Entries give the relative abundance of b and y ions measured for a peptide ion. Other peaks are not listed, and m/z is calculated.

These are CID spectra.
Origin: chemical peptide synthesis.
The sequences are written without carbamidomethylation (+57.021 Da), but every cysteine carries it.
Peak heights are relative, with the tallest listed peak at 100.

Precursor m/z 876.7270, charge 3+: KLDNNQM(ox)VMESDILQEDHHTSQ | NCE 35
[335.156,3] <y3>
[357.213,9] <b3>
[430.700,3] <b7++>
[471.256,3] <b4>
[472.215,15] <y4>
[491.205,6] <y8++>
[545.755,6] <b9++>
[547.747,9] <y9++>
[585.299,6] <b5>
[604.289,24] <y10++>
[609.274,24] <y5>
[610.276,21] <b10++>
[653.792,9] <b11++>
[661.802,6] <y11++>
[705.318,18] <y12++>
[711.305,42] <b12++>
[713.358,18] <b6>
[724.301,27] <y6>
[767.847,15] <b13++>
[769.840,15] <y13++>
[824.389,21] <b14++>
[835.360,30] <y14++>
[853.344,52] <y7>
[860.393,39] <b7>
[884.894,6] <y15++>
[952.940,9] <b16++>
[958.412,15] <y16++>
[959.461,24] <b8>
[981.402,27] <y8>
[1010.454,6] <b17++>
[1022.441,12] <y17++>
[1078.983,9] <b18++>
[1079.462,24] <y18++>
[1090.502,24] <b9>
[1094.486,49] <y9>
[1136.484,33] <y19++>
[1147.512,39] <b19++>
[1193.997,36] <y20++>
[1198.036,30] <b20++>
[1207.570,12] <y10>
[1219.545,21] <b10>
[1241.552,100] <b21++>
[1250.539,18] <y21++>
[1322.597,6] <y11>
[1409.629,6] <y12>
[1421.604,18] <b12>
[1534.688,9] <b13>
[1538.672,3] <y13>
[1647.772,6] <b14>

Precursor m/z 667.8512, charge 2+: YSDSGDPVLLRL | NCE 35
[251.103,6] <b2>
[288.203,24] <y2>
[355.750,1] <y6++>
[366.130,5] <b3>
[401.287,20] <y3>
[453.162,8] <b4>
[510.183,4] <b5>
[514.371,28] <y4>
[542.803,4] <y10++>
[586.320,2] <y11++>
[602.304,33] <b11++>
[613.440,3] <y5>
[625.210,43] <b6>
[710.492,100] <y6>
[821.331,16] <b8>
[825.519,14] <y7>
[882.541,22] <y8>
[934.415,12] <b9>
[969.573,16] <y9>
[1047.499,18] <b10>
[1084.600,22] <y10>
[1171.632,4] <y11>

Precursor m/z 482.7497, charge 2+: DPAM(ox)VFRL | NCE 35
[213.087,6] <b2>
[284.124,14] <b3>
[288.203,15] <y2>
[341.191,4] <y5++>
[376.710,30] <y6++>
[417.202,100] <b7++>
[425.236,41] <y7++>
[431.159,41] <b4>
[435.271,35] <y3>
[530.228,15] <b5>
[534.340,32] <y4>
[677.296,10] <b6>
[681.375,30] <y5>
[752.412,14] <y6>
[833.397,65] <b7>

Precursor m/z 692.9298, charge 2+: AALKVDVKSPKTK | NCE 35
[248.160,8] <y2>
[256.166,7] <b3>
[376.255,4] <y3>
[384.261,12] <b4>
[413.263,4] <b8++>
[451.769,3] <y8++>
[456.779,7] <b9++>
[473.308,43] <y4>
[483.329,42] <b5>
[501.303,7] <y9++>
[505.306,1] <b10++>
[560.340,61] <y5>
[565.351,36] <y10++>
[569.353,35] <b11++>
[598.356,56] <b6>
[619.877,39] <b12++>
[621.893,44] <y11++>
[657.411,7] <y12++>
[697.424,31] <b7>
[787.504,51] <y7>
[825.519,32] <b8>
[902.531,96] <y8>
[912.551,26] <b9>
[1001.599,100] <y9>
[1009.604,3] <b10>
[1129.694,14] <y10>
[1137.699,21] <b11>
[1238.747,4] <b12>
[1242.778,1] <y11>